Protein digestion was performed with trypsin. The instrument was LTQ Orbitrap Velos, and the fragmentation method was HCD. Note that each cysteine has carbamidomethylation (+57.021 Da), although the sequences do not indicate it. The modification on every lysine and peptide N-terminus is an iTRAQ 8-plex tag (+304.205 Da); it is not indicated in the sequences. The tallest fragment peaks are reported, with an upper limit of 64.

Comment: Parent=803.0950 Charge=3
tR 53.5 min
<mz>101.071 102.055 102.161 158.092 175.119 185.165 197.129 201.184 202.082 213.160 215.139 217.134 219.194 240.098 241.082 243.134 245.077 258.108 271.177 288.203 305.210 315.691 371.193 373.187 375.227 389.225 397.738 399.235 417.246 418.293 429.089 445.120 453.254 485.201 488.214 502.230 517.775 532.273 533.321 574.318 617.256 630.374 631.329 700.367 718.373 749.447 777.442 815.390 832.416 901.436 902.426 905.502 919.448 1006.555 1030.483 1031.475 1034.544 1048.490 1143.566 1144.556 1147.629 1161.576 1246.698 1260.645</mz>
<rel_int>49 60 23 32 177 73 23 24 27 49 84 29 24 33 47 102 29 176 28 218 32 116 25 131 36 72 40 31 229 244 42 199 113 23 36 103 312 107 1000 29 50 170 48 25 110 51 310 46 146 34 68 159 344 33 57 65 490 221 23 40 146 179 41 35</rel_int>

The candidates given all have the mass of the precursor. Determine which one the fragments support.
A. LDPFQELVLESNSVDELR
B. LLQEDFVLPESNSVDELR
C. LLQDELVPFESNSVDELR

Which one? A, LDPFQELVLESNSVDELR.

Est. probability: 99%
Marked peaks: [(101.07, "Q immonium"), (102.06, "E immonium"), (158.09, "y1-NH3+"), (175.12, "y1+"), (185.17, "LV-CO internal"), (202.08, "SN internal"), (213.16, "LV internal"), (215.14, "EL-CO internal"), (240.10, "QE-H2O internal"), (243.13, "EL internal"), (245.08, "DE internal"), (258.11, "QE internal"), (271.18, "y2-NH3+"), (288.20, "y2+"), (305.21, "whole tag"), (371.19, "QEL internal"), (373.19, "PFQ internal"), (399.24, "y3-H2O+"), (417.25, "y3+"), (418.29, "b1+"), (488.21, "DPFQ internal"), (502.23, "PFQE internal"), (532.27, "y4+"), (533.32, "b2+"), (630.37, "b3+"), (700.37, "y6-H2O+"), (718.37, "y6+"), (749.45, "a4+"), (777.44, "b4+"), (815.39, "y7-NH3+"), (832.42, "y7+"), (901.44, "y8-H2O+"), (902.43, "y8-NH3+"), (905.50, "b5+"), (919.45, "y8+"), (1006.56, "a6+"), (1030.48, "y9-H2O+"), (1031.48, "y9-H2O+ isotope"), (1034.54, "b6+"), (1048.49, "y9+"), (1143.57, "y10-H2O+"), (1144.56, "y10-NH3+"), (1147.63, "b7+"), (1161.58, "y10+"), (1246.70, "b8+"), (1260.65, "y11+")]